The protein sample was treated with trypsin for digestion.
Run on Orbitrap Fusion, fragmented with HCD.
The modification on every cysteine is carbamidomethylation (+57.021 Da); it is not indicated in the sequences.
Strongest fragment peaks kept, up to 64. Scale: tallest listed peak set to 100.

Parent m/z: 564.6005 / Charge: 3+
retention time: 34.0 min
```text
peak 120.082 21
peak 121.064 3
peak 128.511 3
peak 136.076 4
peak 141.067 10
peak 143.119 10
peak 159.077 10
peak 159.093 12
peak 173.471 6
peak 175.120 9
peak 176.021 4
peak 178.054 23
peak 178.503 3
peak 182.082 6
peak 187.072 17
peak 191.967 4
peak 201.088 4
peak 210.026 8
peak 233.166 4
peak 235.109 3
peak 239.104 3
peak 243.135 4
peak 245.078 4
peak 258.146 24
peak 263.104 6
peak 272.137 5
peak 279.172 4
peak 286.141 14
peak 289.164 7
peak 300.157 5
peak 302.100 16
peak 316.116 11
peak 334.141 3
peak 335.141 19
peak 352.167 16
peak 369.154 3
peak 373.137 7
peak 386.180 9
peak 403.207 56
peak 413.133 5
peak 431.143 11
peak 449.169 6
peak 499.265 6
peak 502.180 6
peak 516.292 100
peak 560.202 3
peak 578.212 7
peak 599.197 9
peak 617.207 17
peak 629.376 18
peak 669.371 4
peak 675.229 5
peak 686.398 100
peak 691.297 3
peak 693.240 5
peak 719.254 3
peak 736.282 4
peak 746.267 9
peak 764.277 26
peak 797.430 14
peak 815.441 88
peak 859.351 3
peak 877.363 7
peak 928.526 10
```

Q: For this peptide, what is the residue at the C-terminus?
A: Arginine, i.e. R.

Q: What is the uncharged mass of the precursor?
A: Subtract 1.00728 from the m/z and multiply the result by 3: 1690.780 Da.

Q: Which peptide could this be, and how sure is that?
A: ADDAEDFIEGIINNR
Confidence in the match: 99%

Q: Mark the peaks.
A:
175.12	y1
289.16	y2
403.21	y3
516.29	y4
629.38	y5
686.40	y6
815.44	y7
928.53	y8
187.07	b2
302.10	b3
373.14	b4
502.18	b5
617.21	b6
764.28	b7
877.36	b8
272.14	y2-NH3
386.18	y3-NH3
499.27	y4-NH3
669.37	y6-NH3
797.43	y7-H2O
599.20	b6-H2O
746.27	b7-H2O
859.35	b8-H2O
159.08	a2
736.28	a7
201.09	int(AE)
235.11	int(DF-CO)
243.14	int(IE)
245.08	int(ED)
263.10	int(DF)
300.16	int(IEG)
316.12	int(DAE)
431.14	int(DDAE)
120.08	imm. F

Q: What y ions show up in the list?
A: y1, y2, y3, y4, y5, y6, y7 and y8.

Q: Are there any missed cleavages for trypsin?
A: Zero missed sites.

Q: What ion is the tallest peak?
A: Peak at m/z 516.292, assigned y4: the last 4 residues (INNR), charge 1+.